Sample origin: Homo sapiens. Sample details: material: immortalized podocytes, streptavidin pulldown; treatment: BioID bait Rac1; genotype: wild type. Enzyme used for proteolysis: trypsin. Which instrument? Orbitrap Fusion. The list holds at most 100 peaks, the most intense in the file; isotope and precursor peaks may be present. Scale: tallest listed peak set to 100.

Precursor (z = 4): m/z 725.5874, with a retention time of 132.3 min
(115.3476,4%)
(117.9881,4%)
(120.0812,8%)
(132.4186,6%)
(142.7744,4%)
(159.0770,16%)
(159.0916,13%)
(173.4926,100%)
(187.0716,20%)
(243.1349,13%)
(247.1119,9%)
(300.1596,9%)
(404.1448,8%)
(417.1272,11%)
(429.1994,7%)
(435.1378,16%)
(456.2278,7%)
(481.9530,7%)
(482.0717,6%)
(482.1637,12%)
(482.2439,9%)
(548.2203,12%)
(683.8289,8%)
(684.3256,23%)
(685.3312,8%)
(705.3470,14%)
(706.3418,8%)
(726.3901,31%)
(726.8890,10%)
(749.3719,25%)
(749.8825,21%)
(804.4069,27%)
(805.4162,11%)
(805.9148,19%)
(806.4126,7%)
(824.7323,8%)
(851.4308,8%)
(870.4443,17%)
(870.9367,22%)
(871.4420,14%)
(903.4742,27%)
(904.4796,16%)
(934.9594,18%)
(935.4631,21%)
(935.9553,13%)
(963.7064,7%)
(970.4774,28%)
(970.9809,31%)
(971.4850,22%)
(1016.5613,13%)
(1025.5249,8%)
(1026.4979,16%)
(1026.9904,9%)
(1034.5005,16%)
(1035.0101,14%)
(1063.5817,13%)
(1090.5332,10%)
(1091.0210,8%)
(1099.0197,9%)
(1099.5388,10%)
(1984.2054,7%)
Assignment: DALEC[Carboxymethyl]LEQAEEIIQQEHSDKEEVR, probability 0.90
Formula: C119H191N33O49S | Cleavages seen: 10 of 23 | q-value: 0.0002 | Source protein: Interferon-induced protein with tetratricopeptide repeats 5 (IFIT5, Q13325) | Protein positions: 69-92
Peak labels: 749.3719 y12 2+ | 805.9148 y13 2+ +I | 870.4443 y14 2+ +E | 934.9594 y15 2+ +E | 970.4774 y16 2+ +A | 1034.5005 y17 2+ +Q | 1099.0197 y18 2+ +E | 187.0716 b2 +DA | 300.1596 b3 +L | 429.1994 b4 +E | 683.8289 y11-H2O 2+ | 684.3256 y11-NH3 2+ | 1090.5332 y18-NH3 2+ | 159.0770 a2 | 806.4126 y13 2+ 13C | 935.4631 y15 2+ 13C | 970.9809 y16 2+ 13C | 971.4850 y16 2+ 13C2 | 1035.0101 y17 2+ 13C